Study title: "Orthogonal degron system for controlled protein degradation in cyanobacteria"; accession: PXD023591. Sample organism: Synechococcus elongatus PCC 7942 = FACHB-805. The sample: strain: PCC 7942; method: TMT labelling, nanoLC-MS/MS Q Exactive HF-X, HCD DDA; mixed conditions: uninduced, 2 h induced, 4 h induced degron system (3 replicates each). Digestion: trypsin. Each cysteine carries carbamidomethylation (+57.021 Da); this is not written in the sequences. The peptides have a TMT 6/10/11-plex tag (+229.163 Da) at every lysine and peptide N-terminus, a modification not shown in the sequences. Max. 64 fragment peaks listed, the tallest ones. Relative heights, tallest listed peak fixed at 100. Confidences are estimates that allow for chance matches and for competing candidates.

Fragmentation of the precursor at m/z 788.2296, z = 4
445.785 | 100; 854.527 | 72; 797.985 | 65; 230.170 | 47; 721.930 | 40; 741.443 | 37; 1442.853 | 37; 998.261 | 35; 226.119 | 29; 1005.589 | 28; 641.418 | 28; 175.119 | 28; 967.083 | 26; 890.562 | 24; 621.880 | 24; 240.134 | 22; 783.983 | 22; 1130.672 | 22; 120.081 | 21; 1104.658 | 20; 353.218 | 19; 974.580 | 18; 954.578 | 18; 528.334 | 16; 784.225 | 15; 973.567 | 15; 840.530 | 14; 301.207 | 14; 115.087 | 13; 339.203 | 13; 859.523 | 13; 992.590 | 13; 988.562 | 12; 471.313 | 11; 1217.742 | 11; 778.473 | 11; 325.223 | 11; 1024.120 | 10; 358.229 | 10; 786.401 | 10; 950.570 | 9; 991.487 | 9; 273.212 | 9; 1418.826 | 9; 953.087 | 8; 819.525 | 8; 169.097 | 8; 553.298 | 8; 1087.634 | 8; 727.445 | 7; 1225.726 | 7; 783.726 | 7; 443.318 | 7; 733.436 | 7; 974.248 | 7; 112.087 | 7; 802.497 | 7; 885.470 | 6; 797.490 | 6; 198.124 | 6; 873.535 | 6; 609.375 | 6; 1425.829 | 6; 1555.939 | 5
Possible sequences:
- AGLGLFANLRPAAILPQLVDASSLKR - 0.99
Chemical formula: C138[13C]8H247N37[15N]2O37; Theoretical neutral mass: 3148.8854 Da; Backbone bonds with an ion: 17 of 25; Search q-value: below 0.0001; From protein: 3-isopropylmalate dehydrogenase (leuB, Q31N34); Taxon: Synechococcus elongatus; Residues whose order the peaks leave open: F6-A7, L9-R10, P11-A13, P16-Q17, S22-K25
Fragment annotation:
112.087	imm. R-NH3
120.081	imm. F
169.097	internal PA
175.119	y1
198.124	internal PQ-CO
226.119	internal PQ
230.170	tag ion
240.134	internal PAA
273.212	a1
301.207	b1
339.203	internal LPQ
353.218	internal PAAI
358.229	b2
443.318	a3
445.785	y6++
471.313	b3
528.334	b4
553.298	internal PQLVD
609.375	y9++
621.880	b10++
641.418	b5
721.930	y11++
741.443	b13++
778.473	y12++
783.726	p-H2O++++
783.983	p-H2O++++ 13C
797.985	b14++
802.497	y5-NH3
819.525	y5
854.527	b15++
859.523	b7
873.535	y6-NH3
890.562	y6
950.570	y25+++
954.578	y16++
967.083	b17++
973.567	b8
988.562	y7-NH3
992.590	b25+++
1005.589	y7
1024.120	y17-NH3++
1087.634	y8-NH3
1104.658	y8
1130.672	b20++
1217.742	y9
1225.726	b10-NH3
1425.829	y11-NH3
1442.853	y11
1555.939	y12